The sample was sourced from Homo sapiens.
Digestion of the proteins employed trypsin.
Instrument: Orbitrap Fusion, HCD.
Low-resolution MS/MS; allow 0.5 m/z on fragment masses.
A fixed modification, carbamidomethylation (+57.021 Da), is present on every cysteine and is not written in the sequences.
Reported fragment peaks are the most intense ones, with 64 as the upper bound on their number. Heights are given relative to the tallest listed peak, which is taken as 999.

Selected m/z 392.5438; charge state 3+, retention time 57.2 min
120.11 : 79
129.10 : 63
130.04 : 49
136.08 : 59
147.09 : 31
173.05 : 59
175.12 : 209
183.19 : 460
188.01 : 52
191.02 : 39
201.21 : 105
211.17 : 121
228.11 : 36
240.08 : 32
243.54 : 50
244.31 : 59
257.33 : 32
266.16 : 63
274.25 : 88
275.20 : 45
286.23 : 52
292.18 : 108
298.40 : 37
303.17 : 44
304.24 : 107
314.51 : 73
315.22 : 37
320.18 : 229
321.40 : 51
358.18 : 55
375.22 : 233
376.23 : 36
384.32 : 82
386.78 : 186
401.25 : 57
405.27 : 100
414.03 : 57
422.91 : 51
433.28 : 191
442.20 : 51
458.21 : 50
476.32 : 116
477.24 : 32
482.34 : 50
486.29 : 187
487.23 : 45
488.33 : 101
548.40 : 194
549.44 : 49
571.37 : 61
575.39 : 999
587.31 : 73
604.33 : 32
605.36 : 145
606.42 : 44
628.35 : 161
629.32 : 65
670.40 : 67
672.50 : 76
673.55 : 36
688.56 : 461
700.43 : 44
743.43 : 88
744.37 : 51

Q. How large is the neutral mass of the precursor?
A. 1174.610 Da, found by subtracting 1.00728 from the m/z and multiplying the difference by 3.

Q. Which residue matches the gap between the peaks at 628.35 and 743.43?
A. Peak-to-peak difference 115.08; matches aspartate (D), residue mass 115.03.

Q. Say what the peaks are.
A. 175.12 y1 +R | 375.22 y3 +LS | 628.35 y5 +PR | 743.43 y6 +D | 286.23 b3 +EVG | 433.28 b4 +F | 401.25 b7(2+) +DPR | 358.18 y3-NH3 | 211.17 b2-H2O | 201.21 a2 | 405.27 a4 | 386.78 parent-H2O(3+) | 120.11 imm F | 376.23 y3+i | 629.32 y5+i | 744.37 y6+i

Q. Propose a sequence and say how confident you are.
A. EVGFDPRLSR - 99%

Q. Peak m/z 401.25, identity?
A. At m/z 401.25: b7(2+), corresponding to the first 7 residues (EVGFDPR), charge 2+.